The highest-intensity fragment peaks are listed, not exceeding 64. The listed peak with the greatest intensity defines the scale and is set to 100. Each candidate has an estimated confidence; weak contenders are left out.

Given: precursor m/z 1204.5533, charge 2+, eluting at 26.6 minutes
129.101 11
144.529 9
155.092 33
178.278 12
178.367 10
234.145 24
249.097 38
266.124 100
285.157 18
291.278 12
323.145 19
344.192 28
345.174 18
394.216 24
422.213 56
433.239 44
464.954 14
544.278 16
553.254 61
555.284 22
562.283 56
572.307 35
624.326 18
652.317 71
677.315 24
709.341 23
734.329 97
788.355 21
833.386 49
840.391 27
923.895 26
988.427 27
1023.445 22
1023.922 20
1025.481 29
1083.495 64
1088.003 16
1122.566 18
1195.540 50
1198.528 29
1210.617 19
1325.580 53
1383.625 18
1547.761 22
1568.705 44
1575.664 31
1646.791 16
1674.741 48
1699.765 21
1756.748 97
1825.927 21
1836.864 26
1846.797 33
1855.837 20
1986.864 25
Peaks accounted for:
234.145	y2 +SK
433.239	y4 +AQ
562.283	y5 +E
677.315	y6 +D
734.329	y7 +G
833.386	y8 +V
1083.495	y10 +SY
1198.528	y11 +D
1383.625	y12 +K(cam)
1568.705	y14 +GQ
1699.765	y15 +M
1756.748	y16 +G
1855.837	y17 +V
1986.864	y18 +M
266.124	b2 +HQ
323.145	b3 +G
422.213	b4 +V
553.254	b5 +M
652.317	b6 +V
709.341	b7 +G
840.391	b8 +M
1025.481	b10 +GQ
788.355	b14^2+
1674.741	b15 +V
1846.797	b17 +GD
988.427	b18^2+ +E
1088.003	b20^2+ +AQ
129.101	y1-H2O
344.192	y3-H2O
345.174	y3-NH3
544.278	y5-H2O
249.097	b2-NH3
394.216	a4
624.326	a6
1195.540	prec-H2O^2+
285.157	internal-QGV
Best match: HQGVMVGMGQK(cam)DSYVGDEAQSK
Posterior probability: 90%
Alternatives: none in contention
PTMs: carbamidomethylation on K11 | Formula: C99H158N30O36S2 | Calculated mass: 2407.0896 Da | Precursor error: +1.0 ppm | Matched intensity: 76% | Backbone bonds with an ion: 16 of 21 | Order not fixed by the main ion series: H1-Q2, G9-Q10, S13-Y14, A19-Q20, S21-K22

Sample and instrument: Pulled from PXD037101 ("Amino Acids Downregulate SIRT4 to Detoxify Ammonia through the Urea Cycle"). Taxon: Mus musculus. Recorded for this sample: material: liver; extract: carbamyl-lysine peptide immunoenrichment. Digested with trypsin. Tandem mass spectra were obtained on Orbitrap Fusion Lumos by means of HCD fragmentation.